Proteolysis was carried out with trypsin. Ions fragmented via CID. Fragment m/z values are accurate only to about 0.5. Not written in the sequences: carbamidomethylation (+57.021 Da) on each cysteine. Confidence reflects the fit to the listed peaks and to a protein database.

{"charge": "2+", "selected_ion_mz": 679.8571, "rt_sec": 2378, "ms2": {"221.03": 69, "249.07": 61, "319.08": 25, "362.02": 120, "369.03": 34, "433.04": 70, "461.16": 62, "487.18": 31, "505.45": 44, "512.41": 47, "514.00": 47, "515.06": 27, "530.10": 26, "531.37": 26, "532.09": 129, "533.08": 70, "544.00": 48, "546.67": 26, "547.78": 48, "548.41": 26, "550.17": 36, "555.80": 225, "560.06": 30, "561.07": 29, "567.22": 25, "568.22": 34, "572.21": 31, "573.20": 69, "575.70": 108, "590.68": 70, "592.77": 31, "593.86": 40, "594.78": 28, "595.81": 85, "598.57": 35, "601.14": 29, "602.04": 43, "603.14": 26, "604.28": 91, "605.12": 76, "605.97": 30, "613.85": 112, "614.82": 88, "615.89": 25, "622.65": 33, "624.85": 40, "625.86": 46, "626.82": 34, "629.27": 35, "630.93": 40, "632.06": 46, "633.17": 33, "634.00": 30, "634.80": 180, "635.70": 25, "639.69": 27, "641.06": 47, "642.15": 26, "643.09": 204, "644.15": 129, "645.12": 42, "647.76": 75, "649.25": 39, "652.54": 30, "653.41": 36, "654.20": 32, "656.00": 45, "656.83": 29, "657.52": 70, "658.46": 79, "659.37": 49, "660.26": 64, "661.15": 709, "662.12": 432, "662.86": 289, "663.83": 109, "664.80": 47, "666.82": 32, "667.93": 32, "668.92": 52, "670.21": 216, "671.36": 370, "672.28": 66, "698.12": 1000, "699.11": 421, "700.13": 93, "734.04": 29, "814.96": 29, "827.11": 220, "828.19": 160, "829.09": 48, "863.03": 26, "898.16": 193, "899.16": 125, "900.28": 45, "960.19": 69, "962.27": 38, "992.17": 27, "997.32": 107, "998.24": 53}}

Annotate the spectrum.
544.00 (y5), 601.14 (y6 +G), 698.12 (y7 +P), 827.11 (y8 +E), 898.16 (y9 +A), 997.32 (y10 +V), 555.80 (y11^2 +I), 362.02 (b3 +TFI), 461.16 (b4 +V), 532.09 (b5 +A), 661.15 (b6 +E), 643.09 (b6-H2O), 221.03 (a2), 433.04 (a4), 699.11 (y7 M+1), 899.16 (y9 M+1), 998.24 (y10 M+1)

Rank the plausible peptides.
TFIVAEPGPQGSR
Confidence in the match: 99%

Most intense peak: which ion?
m/z 698.12 represents y7, namely the last 7 residues (PGPQGSR), charge 1+.

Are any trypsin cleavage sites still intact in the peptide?
There are none.

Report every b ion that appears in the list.
b3, b4, b5 and b6.

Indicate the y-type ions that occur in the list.
y5, y6, y7, y8, y9, y10 and y11.